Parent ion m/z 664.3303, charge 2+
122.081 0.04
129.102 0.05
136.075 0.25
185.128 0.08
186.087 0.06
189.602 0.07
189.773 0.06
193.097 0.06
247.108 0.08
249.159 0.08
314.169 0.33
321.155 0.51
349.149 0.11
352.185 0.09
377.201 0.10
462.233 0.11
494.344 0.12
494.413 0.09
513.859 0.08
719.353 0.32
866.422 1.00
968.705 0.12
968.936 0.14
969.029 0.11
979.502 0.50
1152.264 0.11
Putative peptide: GAGYIFGADVTEK
Est. probability: 90%
Could also be: n/a
Elemental formula: C60H90N14O20 | Calculated mass: 1326.6456 Da | Precursor error: +0.4 ppm | Share of listed intensity explained: 64% | Backbone bonds with an ion: 5 of 12 | From protein: Serine/threonine-protein phosphatase (SS50377_18678, V6LMA4) | Position in protein: 210-222 | Species: Spironucleus salmonicida | Order taken from the database: G1-G3, G7-V10, T11-K13
Marked peaks:
mz,ion
377.20,y3
719.35,y7
866.42,y8
979.50,y9
186.09,b3
349.15,b4
462.23,b5
129.10,y1-H2O
321.16,a4
136.08,immonium Y

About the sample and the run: The specimen is from Spironucleus salmonicida. Experimental condition: extract: native anti-HA co-immunoprecipitation eluate. The peptides result from digestion with trypsin. Instrument = Orbitrap Fusion Lumos.